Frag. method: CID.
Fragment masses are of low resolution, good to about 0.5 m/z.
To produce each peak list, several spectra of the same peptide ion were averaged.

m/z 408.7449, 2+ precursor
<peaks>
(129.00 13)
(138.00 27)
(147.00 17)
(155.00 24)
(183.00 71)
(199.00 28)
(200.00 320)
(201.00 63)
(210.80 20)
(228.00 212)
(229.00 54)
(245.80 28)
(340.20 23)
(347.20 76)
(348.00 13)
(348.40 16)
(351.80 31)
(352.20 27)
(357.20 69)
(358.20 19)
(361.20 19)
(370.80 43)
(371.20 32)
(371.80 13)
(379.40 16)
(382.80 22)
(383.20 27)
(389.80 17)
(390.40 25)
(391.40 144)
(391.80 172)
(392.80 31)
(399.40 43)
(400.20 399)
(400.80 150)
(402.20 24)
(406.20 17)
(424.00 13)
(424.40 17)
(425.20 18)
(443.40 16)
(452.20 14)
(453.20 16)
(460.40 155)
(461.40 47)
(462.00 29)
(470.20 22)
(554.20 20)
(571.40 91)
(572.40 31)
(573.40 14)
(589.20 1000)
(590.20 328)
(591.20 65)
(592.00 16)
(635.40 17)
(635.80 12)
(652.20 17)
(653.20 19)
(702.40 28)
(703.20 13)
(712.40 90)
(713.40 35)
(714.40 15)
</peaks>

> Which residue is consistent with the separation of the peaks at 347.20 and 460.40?
Measured gap 113.20 versus residue mass 113.08: a match to leucine or isoleucine (L/I).

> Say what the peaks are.
| m/z | ion |
|---|---|
| 347.20 | y3 |
| 460.40 | y4 |
| 589.20 | y5 |
| 702.40 | y6 |
| 351.80 | y6 2+ |
| 228.00 | b2 |
| 357.20 | b3 |
| 470.20 | b4 |
| 571.40 | b5 |
| 340.20 | b3-NH3 |
| 554.20 | b5-NH3 |
| 200.00 | a2 |
| 400.20 | precursor-H2O 2+ |
| 358.20 | b3 M+1 |
| 461.40 | y4 M+1 |
| 590.20 | y5 M+1 |

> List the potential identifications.
NLEITVK
Reliability: confident
Alternative assignments: none found

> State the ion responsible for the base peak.
m/z 589.20 is assigned as y5, that is, the last 5 residues (EITVK), charge 1+.

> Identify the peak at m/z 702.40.
The identity of the m/z 702.40 peak is y6: the last 6 residues (LEITVK), charge 1+.